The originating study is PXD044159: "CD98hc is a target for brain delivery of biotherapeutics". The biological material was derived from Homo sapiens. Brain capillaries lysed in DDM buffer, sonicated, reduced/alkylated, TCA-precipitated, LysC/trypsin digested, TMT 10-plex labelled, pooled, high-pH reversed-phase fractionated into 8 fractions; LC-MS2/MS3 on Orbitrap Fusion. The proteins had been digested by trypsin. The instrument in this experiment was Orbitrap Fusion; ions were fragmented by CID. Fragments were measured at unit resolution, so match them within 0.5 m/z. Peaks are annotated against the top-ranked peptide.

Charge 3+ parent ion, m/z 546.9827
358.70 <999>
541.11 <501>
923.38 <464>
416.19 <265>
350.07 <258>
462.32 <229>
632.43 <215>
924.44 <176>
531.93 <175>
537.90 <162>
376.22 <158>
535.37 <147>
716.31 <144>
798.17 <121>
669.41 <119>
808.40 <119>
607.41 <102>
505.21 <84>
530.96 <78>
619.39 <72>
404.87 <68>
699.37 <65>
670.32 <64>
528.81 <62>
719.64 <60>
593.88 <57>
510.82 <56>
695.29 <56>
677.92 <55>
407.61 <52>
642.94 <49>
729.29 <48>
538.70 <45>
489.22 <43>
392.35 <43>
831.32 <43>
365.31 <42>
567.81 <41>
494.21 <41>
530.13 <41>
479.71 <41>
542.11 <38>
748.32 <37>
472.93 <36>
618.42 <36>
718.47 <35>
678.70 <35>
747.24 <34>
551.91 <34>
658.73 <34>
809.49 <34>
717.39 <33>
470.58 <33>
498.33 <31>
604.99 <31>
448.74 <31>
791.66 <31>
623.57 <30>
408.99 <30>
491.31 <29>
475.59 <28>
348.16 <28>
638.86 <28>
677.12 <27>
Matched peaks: 348.16 b6^2+; 358.70 y4^2+; 376.22 y1; 416.19 y5^2+; 462.32 b8^2+; 505.21 y2; 541.11 precursor-H2O^3+; 632.43 b11^2+; 695.29 b6; 716.31 y4; 717.39 y4 M+1; 808.40 b7; 809.49 b7 M+1; 831.32 y5; 923.38 b8; 924.44 b8 M+1
Top hit: RPQVTLLDPNEK(tmt) [0.99]
Elemental formula: C69[13C]4H124N19[15N]O22; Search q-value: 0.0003; From protein: NADH-cytochrome b5 reductase 1 (CYB5R1, Q9UHQ9); Residues: 35-46; Taxon: Homo sapiens